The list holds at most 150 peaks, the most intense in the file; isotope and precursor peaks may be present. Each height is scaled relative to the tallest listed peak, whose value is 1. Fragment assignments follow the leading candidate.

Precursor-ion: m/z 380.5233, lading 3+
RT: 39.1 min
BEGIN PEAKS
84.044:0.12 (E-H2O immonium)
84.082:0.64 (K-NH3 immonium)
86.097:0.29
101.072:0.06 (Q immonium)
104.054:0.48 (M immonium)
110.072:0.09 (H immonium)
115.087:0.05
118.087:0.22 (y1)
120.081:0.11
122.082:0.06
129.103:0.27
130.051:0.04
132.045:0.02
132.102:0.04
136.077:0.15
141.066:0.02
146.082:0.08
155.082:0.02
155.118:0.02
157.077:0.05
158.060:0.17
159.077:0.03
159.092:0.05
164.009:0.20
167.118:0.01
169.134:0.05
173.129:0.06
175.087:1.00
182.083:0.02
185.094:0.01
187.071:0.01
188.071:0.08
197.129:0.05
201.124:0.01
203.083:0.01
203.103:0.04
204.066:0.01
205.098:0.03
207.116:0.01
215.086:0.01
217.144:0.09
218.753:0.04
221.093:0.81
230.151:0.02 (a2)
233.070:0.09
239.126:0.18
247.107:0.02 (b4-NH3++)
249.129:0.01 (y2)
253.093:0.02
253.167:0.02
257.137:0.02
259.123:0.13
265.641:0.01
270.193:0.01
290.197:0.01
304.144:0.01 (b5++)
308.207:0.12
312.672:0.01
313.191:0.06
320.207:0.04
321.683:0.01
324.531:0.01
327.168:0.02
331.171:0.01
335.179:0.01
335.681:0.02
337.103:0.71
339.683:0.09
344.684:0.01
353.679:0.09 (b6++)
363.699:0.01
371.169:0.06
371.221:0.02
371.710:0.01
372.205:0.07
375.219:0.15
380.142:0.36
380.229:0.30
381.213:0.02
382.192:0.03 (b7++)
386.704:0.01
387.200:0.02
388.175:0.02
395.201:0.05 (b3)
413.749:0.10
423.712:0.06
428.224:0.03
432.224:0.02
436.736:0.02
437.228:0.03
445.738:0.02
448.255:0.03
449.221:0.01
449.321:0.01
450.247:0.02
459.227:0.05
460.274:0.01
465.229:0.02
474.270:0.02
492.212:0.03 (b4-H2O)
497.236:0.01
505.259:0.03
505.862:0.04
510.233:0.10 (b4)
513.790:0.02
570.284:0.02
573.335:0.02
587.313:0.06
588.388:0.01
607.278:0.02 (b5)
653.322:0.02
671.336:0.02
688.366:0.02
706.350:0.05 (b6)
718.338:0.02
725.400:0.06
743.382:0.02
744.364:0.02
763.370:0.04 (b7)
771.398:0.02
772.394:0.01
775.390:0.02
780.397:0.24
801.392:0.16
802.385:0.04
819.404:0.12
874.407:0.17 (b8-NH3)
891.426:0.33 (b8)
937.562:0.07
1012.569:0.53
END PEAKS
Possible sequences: {"KEHDPVGQMV": 0.99}
Mods: none | Molecular formula: C48H78N14O16S | Error: +3.5 ppm | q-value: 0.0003 | Source protein: Exportin-2 (CSE1L, P55060) | Protein's organism: Homo sapiens | Precursor neutral mass: 1138.548 Da

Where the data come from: This one is from Homo sapiens. Recorded for this sample: extract: MHC class I immunoprecipitated peptides. Which protease was used? None; the peptides were measured undigested. The mass spectrometer was orbitrap.